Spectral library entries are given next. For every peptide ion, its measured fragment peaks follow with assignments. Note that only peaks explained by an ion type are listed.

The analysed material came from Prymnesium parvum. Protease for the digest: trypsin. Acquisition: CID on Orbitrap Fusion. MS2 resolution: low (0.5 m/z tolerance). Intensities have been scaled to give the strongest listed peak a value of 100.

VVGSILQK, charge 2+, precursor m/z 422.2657
171.2	38	a2
199.1	45	b2
413.2	5	precursor-H2O++
569.4	2	b6
645.5	100	y6
646.4	45	y6 isotope
744.5	3	y7
P(correct): 99%